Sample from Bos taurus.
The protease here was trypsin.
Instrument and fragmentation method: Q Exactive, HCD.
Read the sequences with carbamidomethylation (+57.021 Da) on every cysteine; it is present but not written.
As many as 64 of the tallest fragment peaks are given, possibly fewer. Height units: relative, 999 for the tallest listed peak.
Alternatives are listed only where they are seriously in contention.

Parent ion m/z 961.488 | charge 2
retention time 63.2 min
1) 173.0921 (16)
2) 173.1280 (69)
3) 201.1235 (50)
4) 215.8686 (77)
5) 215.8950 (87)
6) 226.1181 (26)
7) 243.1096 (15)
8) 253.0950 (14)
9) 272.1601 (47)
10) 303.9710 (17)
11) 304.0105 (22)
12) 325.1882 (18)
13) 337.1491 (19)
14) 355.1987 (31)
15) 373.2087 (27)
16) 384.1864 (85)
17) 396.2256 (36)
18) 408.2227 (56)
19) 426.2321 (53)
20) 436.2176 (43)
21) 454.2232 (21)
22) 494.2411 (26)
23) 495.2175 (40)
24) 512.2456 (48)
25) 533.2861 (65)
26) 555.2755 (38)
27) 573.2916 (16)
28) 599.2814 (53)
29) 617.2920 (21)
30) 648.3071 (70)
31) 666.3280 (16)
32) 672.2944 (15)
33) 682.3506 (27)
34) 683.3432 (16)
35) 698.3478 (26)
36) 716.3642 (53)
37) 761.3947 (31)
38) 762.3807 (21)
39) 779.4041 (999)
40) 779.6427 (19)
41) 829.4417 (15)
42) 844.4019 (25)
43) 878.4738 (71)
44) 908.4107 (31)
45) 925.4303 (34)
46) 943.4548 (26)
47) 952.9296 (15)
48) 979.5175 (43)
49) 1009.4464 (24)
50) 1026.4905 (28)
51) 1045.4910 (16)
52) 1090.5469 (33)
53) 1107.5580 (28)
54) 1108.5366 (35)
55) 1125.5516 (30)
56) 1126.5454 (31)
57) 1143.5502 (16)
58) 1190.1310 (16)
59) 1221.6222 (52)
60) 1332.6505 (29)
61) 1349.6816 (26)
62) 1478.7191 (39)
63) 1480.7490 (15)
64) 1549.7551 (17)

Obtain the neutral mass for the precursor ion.
The value is 1920.961 Da, the product of (m/z − 1.00728) and 2.

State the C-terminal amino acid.
L/I, that is, leucine or isoleucine.

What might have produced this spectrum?
SIATAEQNQTVPGIQHDL
Reliability: very strong
Alternatives: none found

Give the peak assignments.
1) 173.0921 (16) [int AT]
2) 173.1280 (69) [a2]
3) 201.1235 (50) [b2]
4) 215.8686 (77) [?]
5) 215.8950 (87) [?]
6) 226.1181 (26) [?]
7) 243.1096 (15) [int QN]
8) 253.0950 (14) [int HD]
9) 272.1601 (47) [b3]
10) 303.9710 (17) [?]
11) 304.0105 (22) [?]
12) 325.1882 (18) [?]
13) 337.1491 (19) [?]
14) 355.1987 (31) [b4-H2O]
15) 373.2087 (27) [b4]
16) 384.1864 (85) [y3]
17) 396.2256 (36) [int PGIQ]
18) 408.2227 (56) [?]
19) 426.2321 (53) [b5-H2O]
20) 436.2176 (43) [?]
21) 454.2232 (21) [?]
22) 494.2411 (26) [y4-H2O]
23) 495.2175 (40) [y4-NH3]
24) 512.2456 (48) [y4]
25) 533.2861 (65) [int PGIQH]
26) 555.2755 (38) [b6-H2O]
27) 573.2916 (16) [b6]
28) 599.2814 (53) [?]
29) 617.2920 (21) [?]
30) 648.3071 (70) [int PGIQHD]
31) 666.3280 (16) [?]
32) 672.2944 (15) [?]
33) 682.3506 (27) [y6]
34) 683.3432 (16) [b7-H2O]
35) 698.3478 (26) [?]
36) 716.3642 (53) [?]
37) 761.3947 (31) [y7-H2O]
38) 762.3807 (21) [y7-NH3]
39) 779.4041 (999) [y7]
40) 779.6427 (19) [?]
41) 829.4417 (15) [?]
42) 844.4019 (25) [?]
43) 878.4738 (71) [y8]
44) 908.4107 (31) [?]
45) 925.4303 (34) [b9-H2O]
46) 943.4548 (26) [b9]
47) 952.9296 (15) [?]
48) 979.5175 (43) [y9]
49) 1009.4464 (24) [?]
50) 1026.4905 (28) [b10-H2O]
51) 1045.4910 (16) [?]
52) 1090.5469 (33) [y10-NH3]
53) 1107.5580 (28) [?]
54) 1108.5366 (35) [?]
55) 1125.5516 (30) [b11-H2O]
56) 1126.5454 (31) [b11-NH3]
57) 1143.5502 (16) [b11]
58) 1190.1310 (16) [?]
59) 1221.6222 (52) [y11]
60) 1332.6505 (29) [y12-NH3]
61) 1349.6816 (26) [y12]
62) 1478.7191 (39) [y13]
63) 1480.7490 (15) [?]
64) 1549.7551 (17) [y14]

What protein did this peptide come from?
Steroid receptor RNA activator 1 (SRA1, Q2HJF6), residues 209 to 226.

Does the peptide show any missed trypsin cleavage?
Zero missed sites.

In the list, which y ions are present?
y3, y4, y6, y7, y8, y9, y11, y12, y13 and y14.